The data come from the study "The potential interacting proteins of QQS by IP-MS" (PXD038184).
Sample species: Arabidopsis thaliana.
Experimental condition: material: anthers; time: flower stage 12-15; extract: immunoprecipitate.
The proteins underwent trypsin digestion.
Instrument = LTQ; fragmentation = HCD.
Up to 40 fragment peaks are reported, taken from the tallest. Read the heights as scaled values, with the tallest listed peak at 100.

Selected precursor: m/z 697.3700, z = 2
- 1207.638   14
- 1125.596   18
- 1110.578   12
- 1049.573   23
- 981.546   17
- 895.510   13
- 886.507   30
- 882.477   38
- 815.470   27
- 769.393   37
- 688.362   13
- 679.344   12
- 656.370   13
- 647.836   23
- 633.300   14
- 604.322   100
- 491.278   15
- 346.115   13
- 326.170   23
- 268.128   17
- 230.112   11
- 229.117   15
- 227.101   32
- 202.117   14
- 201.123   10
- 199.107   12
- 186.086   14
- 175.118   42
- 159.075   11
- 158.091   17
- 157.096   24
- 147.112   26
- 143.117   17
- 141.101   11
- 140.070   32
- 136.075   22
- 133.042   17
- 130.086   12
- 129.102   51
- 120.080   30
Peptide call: VSPEVIAEH(+57.02)TVR
ID confidence: outside chance
Other possibilities: VSPEVIAE(+57.02)HTVR - outside chance
Too few site-determining ions to place the modification firmly.
Precursor neutral mass: 1392.725 Da
Annotation for the leading candidate: 158.091 -> y1-NH3; 175.118 -> y1; 326.170 -> int PEV; 491.278 -> y8++; 604.322 -> y10++; 647.836 -> y11++; 688.362 -> precursor-H2O++; 769.393 -> y6; 882.477 -> y7; 981.546 -> y8; 1110.578 -> y9; 1207.638 -> y10